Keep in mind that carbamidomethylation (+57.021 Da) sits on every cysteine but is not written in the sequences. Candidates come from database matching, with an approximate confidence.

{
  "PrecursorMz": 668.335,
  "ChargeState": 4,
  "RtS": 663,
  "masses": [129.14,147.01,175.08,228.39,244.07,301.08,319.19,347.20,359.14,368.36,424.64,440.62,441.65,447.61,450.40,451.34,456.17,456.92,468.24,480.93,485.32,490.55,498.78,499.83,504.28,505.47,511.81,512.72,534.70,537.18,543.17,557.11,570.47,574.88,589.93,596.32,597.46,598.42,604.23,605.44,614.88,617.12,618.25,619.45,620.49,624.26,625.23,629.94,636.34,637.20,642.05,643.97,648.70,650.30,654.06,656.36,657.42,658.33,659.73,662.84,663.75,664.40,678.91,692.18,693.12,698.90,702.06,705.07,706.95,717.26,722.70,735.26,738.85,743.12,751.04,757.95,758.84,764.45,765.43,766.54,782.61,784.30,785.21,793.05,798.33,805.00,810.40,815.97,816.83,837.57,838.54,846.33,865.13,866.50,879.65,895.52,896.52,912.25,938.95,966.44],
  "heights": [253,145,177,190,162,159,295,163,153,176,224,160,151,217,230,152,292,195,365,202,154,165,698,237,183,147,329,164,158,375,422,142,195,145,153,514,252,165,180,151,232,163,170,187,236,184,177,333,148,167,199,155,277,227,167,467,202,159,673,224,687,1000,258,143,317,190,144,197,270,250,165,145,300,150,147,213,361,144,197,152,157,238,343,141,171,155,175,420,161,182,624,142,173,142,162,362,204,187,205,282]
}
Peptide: RVVLKPTSN[Deamidated]GSSSSGGDQQQLSHSGR
How sure: 0.75
Next best: none
Marked peaks:
y(1) +R 175.08
y(3) +SG 319.19
y(4) +H 456.17
y(5) +S 543.17
y(6) +L 656.36
y(7) +Q 784.30
y(13) 2+ 678.91
y(18) 2+ 895.52
y(19) 2+ +S 938.95
b(4) 468.24
b(5) +K 596.32
b(6) 2+ +P 347.20
b(9) 2+ +TSN[Deamidated] 498.78
b(16) 2+ 758.84
b(17) 2+ +D 815.97
b(19) 3+ +QQ 629.94
y(3)-H2O 301.08
parent-H2O 4+ 663.75
b(5) iso1 597.46
y(6) iso1 657.42

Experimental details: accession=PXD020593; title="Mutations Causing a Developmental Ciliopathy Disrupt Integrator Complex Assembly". Species listed for the study: Drosophila melanogaster and Homo sapiens. Proteins were proteolysed with trypsin. Recorded on Orbitrap Fusion. Fragments were measured at unit resolution, so match them within 0.5 m/z.